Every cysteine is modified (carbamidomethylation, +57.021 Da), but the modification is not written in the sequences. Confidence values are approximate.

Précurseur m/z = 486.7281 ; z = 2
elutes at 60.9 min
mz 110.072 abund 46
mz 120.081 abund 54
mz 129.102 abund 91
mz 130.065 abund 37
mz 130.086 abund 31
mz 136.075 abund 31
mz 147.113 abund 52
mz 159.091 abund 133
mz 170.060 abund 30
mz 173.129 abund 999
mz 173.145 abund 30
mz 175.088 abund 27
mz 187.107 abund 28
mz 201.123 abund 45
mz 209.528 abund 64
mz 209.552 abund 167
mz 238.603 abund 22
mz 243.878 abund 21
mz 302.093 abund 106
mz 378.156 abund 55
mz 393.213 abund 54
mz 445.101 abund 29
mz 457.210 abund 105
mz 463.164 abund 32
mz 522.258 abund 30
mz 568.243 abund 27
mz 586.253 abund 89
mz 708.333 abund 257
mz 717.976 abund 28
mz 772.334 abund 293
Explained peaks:
129.102: y(1)-H2O
130.086: y(1)-NH3
136.075: Y immonium
147.113: y(1)
159.091: W immonium
173.129: a(2)
201.123: b(2)
378.156: y(5)-NH3++
393.213: y(3)-CH4SO
457.210: y(3)
463.164: internal WEM(ox)
522.258: y(4)-CH4SO
568.243: y(4)-H2O
586.253: y(4)
708.333: y(5)-CH4SO
772.334: y(5)
Peptide: SIWEM(ox)YK
Probability: 99%
Molecular formula: C45H65N9O13S | Calculated mass: 971.4423 Da | Precursor error: -0.6 ppm

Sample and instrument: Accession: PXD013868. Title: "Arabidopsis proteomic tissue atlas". The sample analysed here came from Arabidopsis thaliana. Sample details: strain: Columbia-0; genotype: wild type. The proteins had been digested by trypsin. Data were collected with HCD fragmentation on Q Exactive HF.